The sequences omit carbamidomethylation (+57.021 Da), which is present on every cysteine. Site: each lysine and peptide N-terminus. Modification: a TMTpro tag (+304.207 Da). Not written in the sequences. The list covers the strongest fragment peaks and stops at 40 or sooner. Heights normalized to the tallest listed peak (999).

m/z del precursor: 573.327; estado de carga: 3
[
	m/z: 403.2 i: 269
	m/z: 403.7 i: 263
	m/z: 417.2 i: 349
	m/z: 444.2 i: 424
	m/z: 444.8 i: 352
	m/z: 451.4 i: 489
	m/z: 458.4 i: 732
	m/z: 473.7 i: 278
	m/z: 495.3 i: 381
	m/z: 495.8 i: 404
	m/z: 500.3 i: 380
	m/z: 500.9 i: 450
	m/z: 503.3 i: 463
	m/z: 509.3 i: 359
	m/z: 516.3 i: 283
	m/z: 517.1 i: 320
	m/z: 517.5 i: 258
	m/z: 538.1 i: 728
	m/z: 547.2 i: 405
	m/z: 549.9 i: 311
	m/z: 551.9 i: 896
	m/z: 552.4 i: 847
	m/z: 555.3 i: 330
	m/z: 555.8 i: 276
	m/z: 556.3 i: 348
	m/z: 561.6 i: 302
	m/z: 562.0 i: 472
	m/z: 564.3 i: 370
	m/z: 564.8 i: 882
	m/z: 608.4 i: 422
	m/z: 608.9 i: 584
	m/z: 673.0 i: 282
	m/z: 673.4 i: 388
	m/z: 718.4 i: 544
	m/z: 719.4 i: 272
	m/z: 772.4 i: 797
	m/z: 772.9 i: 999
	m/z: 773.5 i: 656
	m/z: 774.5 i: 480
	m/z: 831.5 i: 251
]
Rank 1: SLDPGLLSDEVLR (0.90)
Mods: only the fixed ones | Molecular formula: C69[13C]7H129N17[15N]2O25 | Calculated monoisotopic mass: 1716.9583 Da | Share of listed intensity explained: 18% | Protein: Putative ion channel subunit (KY5_5152c, A0A291QED4) | Location: 263-275 | Taxon: Streptomyces formicae | Measured neutral mass: 1716.959 Da
Identified fragments: {"y(4)": 516.3, "y(6)": 718.4, "y(7)": 831.5, "y(10)^2": 549.9, "b(6)^2": 444.2, "b(7)^2": 500.9, "b(12)^2": 772.4, "y(6) iso1": 719.4}

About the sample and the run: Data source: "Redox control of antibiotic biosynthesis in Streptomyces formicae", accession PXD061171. Origin (species): Streptomyces formicae. Protein cleavage by trypsin. Instrument: Orbitrap Eclipse, CID. Fragment tolerance: 0.5 m/z.